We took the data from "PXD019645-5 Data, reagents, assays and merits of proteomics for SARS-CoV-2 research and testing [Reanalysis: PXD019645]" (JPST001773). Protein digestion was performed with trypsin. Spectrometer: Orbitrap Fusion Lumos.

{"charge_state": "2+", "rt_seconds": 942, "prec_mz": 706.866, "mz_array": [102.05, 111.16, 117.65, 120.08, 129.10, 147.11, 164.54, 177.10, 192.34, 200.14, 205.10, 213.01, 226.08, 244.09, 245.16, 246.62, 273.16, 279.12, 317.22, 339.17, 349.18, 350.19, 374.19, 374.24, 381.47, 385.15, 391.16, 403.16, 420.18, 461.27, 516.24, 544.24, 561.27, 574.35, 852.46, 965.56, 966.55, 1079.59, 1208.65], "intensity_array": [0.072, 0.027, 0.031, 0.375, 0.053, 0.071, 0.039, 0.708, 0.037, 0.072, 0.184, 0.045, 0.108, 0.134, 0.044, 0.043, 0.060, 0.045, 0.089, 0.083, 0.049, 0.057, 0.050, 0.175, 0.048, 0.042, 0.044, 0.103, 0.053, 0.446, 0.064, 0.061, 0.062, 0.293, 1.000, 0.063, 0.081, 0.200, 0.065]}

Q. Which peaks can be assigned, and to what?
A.
- 147.11: y1 +K
- 317.22: y3 +GL
- 374.24: y4 +G
- 461.27: y5 +S
- 574.35: y6 +L
- 852.46: y8 +FM
- 965.56: y9 +L
- 1079.59: y10 +N
- 1208.65: y11 +E
- 205.10: b2 +GF
- 561.27: b5 +ENL
- 129.10: y1-H2O
- 544.24: b5-NH3
- 177.10: a2
- 226.08: EN-H2O internal
- 244.09: EN internal
- 279.12: FM internal
- 391.16: FEN internal
- 102.05: immonium E
- 120.08: immonium F

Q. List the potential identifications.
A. GFENLFMLSGGLK
Match confidence: 99%
Other candidates: none in contention